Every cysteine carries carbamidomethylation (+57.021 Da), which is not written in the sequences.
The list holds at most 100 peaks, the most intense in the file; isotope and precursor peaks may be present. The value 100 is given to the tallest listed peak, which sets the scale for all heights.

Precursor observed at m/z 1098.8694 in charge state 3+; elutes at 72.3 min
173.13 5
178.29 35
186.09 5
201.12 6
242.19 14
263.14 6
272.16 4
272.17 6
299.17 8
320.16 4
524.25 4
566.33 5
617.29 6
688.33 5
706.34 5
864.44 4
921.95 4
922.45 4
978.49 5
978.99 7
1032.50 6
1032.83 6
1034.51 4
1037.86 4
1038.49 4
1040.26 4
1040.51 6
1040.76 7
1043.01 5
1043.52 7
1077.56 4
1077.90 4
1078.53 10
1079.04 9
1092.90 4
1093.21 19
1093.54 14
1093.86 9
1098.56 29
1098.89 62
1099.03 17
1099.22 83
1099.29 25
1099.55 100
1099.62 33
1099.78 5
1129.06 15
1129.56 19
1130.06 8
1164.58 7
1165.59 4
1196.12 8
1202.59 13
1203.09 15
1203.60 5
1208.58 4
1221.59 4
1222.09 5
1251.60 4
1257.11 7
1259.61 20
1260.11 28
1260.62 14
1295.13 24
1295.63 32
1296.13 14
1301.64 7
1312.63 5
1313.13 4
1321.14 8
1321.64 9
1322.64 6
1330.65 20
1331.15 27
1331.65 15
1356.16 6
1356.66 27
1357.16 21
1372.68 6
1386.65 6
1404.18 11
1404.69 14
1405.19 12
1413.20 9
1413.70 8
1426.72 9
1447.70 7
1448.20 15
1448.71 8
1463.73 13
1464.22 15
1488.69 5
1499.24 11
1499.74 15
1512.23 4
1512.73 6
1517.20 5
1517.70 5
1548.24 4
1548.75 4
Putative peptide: SLAESFAANFTAELDNAGLAHGTVQW(diox)FAAPR - 0.50; or something else - 0.50
Measured neutral mass: 3293.586 Da
Fragment ions:
- y2, 272.17
- y10, 1164.58
- y11, 1301.64
- y12, 1372.68
- y16^2, 864.44
- y17^2, 921.95
- y18^2, 978.49
- y19^2, 1043.01
- y20^2, 1078.53
- y21^2, 1129.06
- y22^2, 1202.59
- y23^2, 1259.61
- y24^2, 1295.13
- y25^2, 1330.65
- y26^2, 1404.18
- y27^2, 1447.70
- b2, 201.12
- b3, 272.16
- b7, 706.34
- b10, 1038.49
- b29^2, 1512.23
- b6-18, 617.29
- b7-18, 688.33
- a2, 173.13
- internal AN, 186.09
- internal FTA, 320.16
- y17^2 M+1, 922.45
- y18^2 M+1, 978.99
- y19^2 M+1, 1043.52
- y20^2 M+1, 1079.04
- y21^2 M+1, 1129.56
- y21^2 M+2, 1130.06
- y10 M+1, 1165.59
- y22^2 M+1, 1203.09
- y22^2 M+2, 1203.60
- y23^2 M+1, 1260.11
- y23^2 M+2, 1260.62
- y24^2 M+1, 1295.63
- y24^2 M+2, 1296.13
- y25^2 M+1, 1331.15
- y25^2 M+2, 1331.65
- y26^2 M+1, 1404.69
- y26^2 M+2, 1405.19
- y27^2 M+1, 1448.20
- y27^2 M+2, 1448.71
- b29^2 M+1, 1512.73

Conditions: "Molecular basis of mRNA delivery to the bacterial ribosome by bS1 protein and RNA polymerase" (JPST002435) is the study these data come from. The sample material stems from Escherichia coli. The sample: fraction: peptide SEC fraction 6. Digest: trypsin. Mass spectrometer Orbitrap Fusion Lumos, fragmentation HCD.